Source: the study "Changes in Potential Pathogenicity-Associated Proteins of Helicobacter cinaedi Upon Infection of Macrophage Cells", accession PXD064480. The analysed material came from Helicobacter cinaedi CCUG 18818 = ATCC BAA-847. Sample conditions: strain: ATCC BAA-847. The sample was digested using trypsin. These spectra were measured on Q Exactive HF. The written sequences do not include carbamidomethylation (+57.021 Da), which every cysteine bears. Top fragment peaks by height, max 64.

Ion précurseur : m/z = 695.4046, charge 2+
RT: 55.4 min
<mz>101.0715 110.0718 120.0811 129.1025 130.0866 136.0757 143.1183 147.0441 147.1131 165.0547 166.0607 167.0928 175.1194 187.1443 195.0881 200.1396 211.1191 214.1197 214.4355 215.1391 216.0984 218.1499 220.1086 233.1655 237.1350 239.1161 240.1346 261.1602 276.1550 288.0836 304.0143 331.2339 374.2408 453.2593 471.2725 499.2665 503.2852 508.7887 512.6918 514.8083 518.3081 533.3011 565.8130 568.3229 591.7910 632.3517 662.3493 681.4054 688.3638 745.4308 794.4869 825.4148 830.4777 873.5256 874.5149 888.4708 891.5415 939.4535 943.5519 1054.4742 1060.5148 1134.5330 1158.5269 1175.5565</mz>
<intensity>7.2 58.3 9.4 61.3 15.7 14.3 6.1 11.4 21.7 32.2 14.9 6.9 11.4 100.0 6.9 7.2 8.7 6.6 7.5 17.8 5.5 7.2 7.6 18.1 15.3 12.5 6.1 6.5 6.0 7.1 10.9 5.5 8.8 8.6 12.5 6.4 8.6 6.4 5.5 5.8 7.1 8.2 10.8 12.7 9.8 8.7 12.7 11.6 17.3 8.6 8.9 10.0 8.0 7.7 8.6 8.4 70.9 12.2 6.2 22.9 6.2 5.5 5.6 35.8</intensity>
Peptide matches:
* IFTHPLIGHNLK (confidence 0.99)
Molecular formula: C66H104N18O15 | Mass error: +1.3 ppm | Matched intensity: 40% | Cleavages seen: 9 of 11 | Organism: Helicobacter cinaedi | Residues the ladder does not order: I1-F2, G8-H9
Assigned peaks: Imm-H 110.0718; Imm-F 120.0811; y1-H2O 129.1025; y1-NH3 130.0866; y1 147.1131; a2 233.1655; b2 261.1602; y3 374.2408; a4 471.2725; b4 499.2665; b9++ 508.7887; y9++ 514.8083; int. PLIGH 518.3081; b10++ 565.8130; y5 568.3229; int. PLIGHN 632.3517; y6 681.4054; y7 794.4869; y8-NH3 874.5149; y8 891.5415